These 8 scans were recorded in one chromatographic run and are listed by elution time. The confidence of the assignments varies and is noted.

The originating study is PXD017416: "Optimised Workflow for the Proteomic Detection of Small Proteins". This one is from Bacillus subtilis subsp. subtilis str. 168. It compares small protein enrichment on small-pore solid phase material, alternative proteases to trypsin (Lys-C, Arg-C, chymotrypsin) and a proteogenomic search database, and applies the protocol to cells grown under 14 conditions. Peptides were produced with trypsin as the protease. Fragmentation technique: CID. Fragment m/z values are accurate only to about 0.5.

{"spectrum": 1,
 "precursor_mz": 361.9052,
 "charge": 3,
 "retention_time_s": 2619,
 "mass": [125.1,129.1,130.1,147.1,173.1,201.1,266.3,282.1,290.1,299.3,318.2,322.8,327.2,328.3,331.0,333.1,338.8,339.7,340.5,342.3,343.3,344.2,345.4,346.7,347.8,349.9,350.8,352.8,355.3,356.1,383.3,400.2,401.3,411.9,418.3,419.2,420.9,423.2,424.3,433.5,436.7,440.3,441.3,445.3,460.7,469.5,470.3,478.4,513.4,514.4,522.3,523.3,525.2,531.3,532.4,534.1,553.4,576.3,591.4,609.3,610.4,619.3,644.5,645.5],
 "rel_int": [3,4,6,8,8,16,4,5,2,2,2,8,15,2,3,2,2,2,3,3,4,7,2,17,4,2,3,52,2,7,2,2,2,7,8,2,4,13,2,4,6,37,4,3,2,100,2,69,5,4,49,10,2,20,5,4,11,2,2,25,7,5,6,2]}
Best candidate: (+57.02)-RILLLRDK
Conf.: likely
Close rivals: none
Annotated peaks:
y_1: 147.1
b_2: 327.2
y_3: 418.3
y_3+i: 419.2
b_3-NH3: 423.2
b_3-NH3+i: 424.3
b_3: 440.3
b_3+i: 441.3
b_7^2: 469.5
y_4: 531.3
y_4+i: 532.4
b_4: 553.4
y_5: 644.5
y_5+i: 645.5

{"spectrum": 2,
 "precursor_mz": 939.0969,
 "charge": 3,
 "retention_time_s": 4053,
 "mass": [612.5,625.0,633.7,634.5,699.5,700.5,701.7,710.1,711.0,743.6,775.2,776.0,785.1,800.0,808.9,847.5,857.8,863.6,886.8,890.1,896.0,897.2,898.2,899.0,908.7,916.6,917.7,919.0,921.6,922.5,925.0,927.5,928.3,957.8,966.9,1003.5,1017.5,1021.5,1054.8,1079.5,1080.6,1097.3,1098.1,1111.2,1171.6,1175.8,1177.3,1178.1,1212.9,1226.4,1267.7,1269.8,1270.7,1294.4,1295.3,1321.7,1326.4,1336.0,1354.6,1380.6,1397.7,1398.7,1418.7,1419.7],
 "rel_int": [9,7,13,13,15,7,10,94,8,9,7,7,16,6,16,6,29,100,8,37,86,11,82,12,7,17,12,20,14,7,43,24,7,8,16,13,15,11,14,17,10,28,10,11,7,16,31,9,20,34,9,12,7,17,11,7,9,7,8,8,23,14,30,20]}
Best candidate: (+43.01)-SPHTEIYEHEMPGGQYSNLQQQAK
Conf.: possible
Close rivals: none
Annotated peaks:
b_11^2: 699.5
y_13^2: 710.1
y_22^3: 863.6
y_23^3: 896.0
y_16^2: 908.7
y_8: 916.6
y_8+i: 917.7
y_18^2: 1054.8
y_9: 1079.5
y_9+i: 1080.6
y_19^2: 1111.2
b_20^2: 1171.6
y_20^2: 1175.8
y_21^2: 1226.4
y_12: 1321.7
b_11: 1397.7
b_11+i: 1398.7
y_13: 1418.7
y_13+i: 1419.7

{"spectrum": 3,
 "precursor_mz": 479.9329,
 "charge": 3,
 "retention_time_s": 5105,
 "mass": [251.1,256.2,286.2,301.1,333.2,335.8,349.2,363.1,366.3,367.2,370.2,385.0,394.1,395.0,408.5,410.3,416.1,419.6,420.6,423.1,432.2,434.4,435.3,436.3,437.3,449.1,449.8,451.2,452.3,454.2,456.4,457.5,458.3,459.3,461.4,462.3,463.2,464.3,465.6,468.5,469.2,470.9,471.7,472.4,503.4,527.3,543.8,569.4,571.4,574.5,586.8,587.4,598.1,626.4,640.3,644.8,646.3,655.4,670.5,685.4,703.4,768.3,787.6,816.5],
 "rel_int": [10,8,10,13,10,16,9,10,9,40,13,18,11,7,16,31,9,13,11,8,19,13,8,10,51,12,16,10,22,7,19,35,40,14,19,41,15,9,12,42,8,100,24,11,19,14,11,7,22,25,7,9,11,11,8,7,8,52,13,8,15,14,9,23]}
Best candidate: GAPEGWVAVVK(+43.01)PGK
Conf.: possible
Close rivals: none
Annotated peaks:
y_3: 301.1
b_7^2: 349.2
b_8^2: 385.0
b_9^2: 434.4
y_12^3: 437.3
y_4-H2O: 454.2
y_4: 472.4
b_11^2: 569.4
y_5: 571.4
b_6 or y_11-H2O^2: 598.1
y_12^2: 655.4
y_6: 670.5
b_8: 768.3

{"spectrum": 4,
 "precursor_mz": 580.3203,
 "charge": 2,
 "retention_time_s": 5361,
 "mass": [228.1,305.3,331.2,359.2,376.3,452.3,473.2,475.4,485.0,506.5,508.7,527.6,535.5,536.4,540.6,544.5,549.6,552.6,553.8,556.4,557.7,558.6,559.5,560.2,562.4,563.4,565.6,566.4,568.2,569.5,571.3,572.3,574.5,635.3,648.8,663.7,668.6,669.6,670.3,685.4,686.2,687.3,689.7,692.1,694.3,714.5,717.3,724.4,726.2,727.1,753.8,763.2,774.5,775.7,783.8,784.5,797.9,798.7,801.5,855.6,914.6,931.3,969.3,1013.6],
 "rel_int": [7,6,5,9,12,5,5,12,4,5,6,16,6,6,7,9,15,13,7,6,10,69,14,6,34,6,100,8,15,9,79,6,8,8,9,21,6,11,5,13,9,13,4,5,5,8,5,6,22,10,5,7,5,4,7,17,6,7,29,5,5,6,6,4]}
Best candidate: (+43.01)-SDINLVVAGTK
Conf.: probable
Close rivals: none
Species: Bacillus subtilis
Order not shown by the fragments: S1-D2, G9-T10
Annotated peaks:
b_2-H2O: 228.1
y_3: 305.3
a_3: 331.2
b_3: 359.2
y_4: 376.3
b_4: 473.2
y_5: 475.4
y_6-H2O: 556.4
b_5-H2O: 568.2
prec-H2O^2: 571.3
y_6: 574.5
y_7-H2O: 669.6
b_6: 685.4
b_7 or y_8-NH3: 784.5
y_8: 801.5
b_8: 855.6
y_9: 914.6
b_10: 1013.6

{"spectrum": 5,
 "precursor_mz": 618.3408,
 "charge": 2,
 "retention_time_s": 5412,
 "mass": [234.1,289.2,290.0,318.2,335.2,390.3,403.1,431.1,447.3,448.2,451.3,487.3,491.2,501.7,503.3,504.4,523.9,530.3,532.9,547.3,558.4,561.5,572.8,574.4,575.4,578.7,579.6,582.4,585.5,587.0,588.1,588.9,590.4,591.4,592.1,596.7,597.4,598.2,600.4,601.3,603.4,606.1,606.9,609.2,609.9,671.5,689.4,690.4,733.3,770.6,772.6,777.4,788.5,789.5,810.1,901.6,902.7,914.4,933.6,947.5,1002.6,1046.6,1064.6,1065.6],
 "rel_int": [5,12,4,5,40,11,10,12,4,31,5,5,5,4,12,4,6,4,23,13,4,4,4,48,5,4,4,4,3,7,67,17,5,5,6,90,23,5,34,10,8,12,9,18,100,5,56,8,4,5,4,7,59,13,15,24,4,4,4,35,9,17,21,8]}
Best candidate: (+43.01)-QYLVDALRSK
Conf.: probable
Close rivals: none
Species: Bacillus subtilis
Order not shown by the fragments: S9-K10
Annotated peaks:
y_2: 234.1
b_2-NH3: 318.2
b_2: 335.2
y_3: 390.3
b_3-NH3: 431.1
b_3: 448.2
y_8^2: 451.3
y_4: 503.3
y_4+i: 504.4
b_4-NH3: 530.3
y_9^2: 532.9
b_4: 547.3
y_5: 574.4
y_5+i: 575.4
prec-H2O^2: 609.2
y_6: 689.4
y_6+i: 690.4
b_6: 733.3
y_7: 788.5
y_7+i: 789.5
y_8: 901.6
y_8+i: 902.7
b_8: 1002.6
y_9-H2O: 1046.6
y_9: 1064.6
y_9+i: 1065.6

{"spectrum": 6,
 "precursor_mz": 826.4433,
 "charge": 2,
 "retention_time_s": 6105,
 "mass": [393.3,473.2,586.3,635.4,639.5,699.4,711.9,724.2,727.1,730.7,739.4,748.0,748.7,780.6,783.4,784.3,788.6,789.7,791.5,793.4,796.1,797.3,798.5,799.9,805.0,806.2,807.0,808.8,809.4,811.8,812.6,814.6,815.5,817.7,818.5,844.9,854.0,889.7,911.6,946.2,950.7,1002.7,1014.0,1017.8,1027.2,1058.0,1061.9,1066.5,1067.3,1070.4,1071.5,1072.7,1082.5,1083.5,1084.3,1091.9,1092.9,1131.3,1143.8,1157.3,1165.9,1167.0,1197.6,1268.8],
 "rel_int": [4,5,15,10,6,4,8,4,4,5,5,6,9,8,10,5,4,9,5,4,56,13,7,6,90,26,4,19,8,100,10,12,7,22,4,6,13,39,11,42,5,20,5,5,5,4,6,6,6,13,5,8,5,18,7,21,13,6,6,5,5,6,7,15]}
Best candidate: QAAIADK(+43.01)YLNQFVK
Conf.: possible
Close rivals: none
Annotated peaks:
y_3: 393.3
y_5: 635.4
y_12^2: 727.1
y_6: 748.7
prec-H2O^2: 817.7
y_7: 911.6
b_9: 1017.8
y_9: 1197.6
y_10: 1268.8

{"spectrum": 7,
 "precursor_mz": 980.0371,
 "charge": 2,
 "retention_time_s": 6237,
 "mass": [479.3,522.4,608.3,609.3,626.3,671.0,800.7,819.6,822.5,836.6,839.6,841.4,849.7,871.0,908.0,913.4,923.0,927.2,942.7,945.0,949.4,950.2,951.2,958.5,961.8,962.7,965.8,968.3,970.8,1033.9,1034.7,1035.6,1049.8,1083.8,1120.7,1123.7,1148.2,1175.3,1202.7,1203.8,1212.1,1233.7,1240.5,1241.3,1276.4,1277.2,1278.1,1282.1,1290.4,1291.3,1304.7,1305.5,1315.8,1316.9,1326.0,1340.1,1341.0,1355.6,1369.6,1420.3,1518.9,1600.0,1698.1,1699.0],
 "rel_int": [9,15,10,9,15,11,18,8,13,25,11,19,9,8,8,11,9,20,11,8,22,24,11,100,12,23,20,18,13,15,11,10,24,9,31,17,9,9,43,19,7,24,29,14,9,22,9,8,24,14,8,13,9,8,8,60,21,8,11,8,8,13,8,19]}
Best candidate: LDVIGNNIANVNTVGFKK(+43.01)
Conf.: unlikely
Close rivals: LDVIGNNIANVNTVGFK(+43.01)K (unlikely)
Annotated peaks for the leading candidate:
y_4: 522.4
b_8-NH3: 822.5
y_7: 836.6
b_8: 839.6
y_9: 1049.8
y_10: 1120.7
b_11: 1123.7
y_11: 1233.7
y_14: 1518.9

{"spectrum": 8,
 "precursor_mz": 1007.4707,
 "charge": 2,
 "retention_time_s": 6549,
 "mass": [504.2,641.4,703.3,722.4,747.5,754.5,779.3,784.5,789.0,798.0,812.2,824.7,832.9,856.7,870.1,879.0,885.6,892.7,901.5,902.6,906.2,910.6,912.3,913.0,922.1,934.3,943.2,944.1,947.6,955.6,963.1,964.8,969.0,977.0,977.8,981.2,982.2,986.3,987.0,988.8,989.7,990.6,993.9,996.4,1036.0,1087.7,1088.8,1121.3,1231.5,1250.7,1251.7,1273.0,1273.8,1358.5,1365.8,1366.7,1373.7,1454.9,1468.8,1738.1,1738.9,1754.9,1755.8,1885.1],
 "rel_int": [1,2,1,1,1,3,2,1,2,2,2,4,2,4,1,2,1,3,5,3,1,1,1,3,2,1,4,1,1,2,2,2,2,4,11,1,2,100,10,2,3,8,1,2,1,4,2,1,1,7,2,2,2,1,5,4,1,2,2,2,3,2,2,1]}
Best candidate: (+43.01)-WYAGKDYADFLHEDLK
Conf.: unlikely
Close rivals: none
Annotated peaks:
y_6: 754.5
y_7: 901.5
y_7+i: 902.6
y_9: 1087.7
y_9+i: 1088.8
y_10: 1250.7
y_10+i: 1251.7
y_11: 1365.8
y_11+i: 1366.7
b_14: 1754.9
b_14+i: 1755.8